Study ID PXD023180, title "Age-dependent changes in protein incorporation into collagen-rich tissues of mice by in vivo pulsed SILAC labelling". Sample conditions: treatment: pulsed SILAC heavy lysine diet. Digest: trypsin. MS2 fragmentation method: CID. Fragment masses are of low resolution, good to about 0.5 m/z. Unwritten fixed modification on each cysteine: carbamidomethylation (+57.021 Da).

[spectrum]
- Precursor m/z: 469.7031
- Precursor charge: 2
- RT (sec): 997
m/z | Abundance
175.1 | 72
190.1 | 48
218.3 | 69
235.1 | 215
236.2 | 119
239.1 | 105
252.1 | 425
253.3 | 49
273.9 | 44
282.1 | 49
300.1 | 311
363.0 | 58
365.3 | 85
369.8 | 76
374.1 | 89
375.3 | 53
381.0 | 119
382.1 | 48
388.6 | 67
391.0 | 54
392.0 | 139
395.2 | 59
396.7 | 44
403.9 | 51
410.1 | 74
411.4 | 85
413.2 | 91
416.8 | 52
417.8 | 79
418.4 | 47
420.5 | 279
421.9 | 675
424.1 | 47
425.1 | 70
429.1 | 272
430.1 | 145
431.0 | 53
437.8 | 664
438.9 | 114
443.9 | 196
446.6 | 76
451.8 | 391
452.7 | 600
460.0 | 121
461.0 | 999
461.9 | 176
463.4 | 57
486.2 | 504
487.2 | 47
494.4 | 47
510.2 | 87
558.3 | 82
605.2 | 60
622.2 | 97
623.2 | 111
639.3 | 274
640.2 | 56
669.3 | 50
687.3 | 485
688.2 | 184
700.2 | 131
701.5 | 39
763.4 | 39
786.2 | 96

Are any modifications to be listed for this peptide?
Yes - oxidation on M6 and a heavy SILAC label on K7.

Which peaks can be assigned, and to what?
300.1: y2 | 429.1: y3 | 558.3: y4 | 687.3: y5 | 252.1: b2 | 381.0: b3 | 510.2: b4 | 639.3: b5 | 786.2: b6 | 282.1: y2-H2O | 669.3: y5-H2O | 235.1: b2-NH3 | 363.0: b3-H2O | 622.2: b5-NH3 | 461.0: precursor-H2O^2 | 640.2: b5 13C | 688.2: y5 13C

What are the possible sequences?
NHEEEM[Oxidation]K[Label:13C(6)] - firm

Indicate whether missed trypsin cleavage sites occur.
No missed cleavages.

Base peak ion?
m/z 461.0 = precursor-H2O^2; the whole peptide after loss of water.